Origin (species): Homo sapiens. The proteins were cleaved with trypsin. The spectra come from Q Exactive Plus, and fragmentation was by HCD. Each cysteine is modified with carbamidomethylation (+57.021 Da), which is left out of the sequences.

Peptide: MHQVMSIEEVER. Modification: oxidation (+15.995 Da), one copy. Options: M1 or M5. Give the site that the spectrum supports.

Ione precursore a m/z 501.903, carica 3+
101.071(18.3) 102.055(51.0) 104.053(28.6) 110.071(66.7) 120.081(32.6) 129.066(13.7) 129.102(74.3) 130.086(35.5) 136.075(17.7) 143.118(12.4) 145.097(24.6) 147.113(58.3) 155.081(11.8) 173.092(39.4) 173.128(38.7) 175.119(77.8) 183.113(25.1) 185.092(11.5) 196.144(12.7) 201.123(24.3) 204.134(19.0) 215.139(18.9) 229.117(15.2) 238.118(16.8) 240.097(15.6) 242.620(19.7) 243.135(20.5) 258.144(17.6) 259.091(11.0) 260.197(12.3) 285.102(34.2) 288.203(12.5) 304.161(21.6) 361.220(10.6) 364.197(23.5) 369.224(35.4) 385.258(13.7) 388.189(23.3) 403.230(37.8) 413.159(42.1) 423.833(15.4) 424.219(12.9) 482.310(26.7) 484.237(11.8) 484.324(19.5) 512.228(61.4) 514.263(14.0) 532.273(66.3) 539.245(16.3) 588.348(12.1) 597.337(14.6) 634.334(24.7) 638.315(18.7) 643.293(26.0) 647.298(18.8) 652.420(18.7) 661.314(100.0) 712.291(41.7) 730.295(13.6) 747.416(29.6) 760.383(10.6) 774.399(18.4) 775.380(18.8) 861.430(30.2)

Localization to M1 is in line with b_2 at 285.102, b_3 at 413.159 and b_4 at 512.228; localization to M5 is not. M1 is the site: M[Oxidation]HQVMSIEEVER.

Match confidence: very strong, 99%
Matched peaks: y_5 (661.31) | y_1 (175.12) | Imm-H (110.07) | y_4 (532.27) | b_4 (512.23) | Imm-E (102.06) | b_3 (413.16) | b_6-H2O (712.29) | y_3 (403.23) | b_2 (285.10) | y_7 (861.43) | Imm-M (104.05) | y_2 (304.16) | y_6 (774.40) | Imm-Q (101.07) | y_4-H2O (514.26) | b_6 (730.30)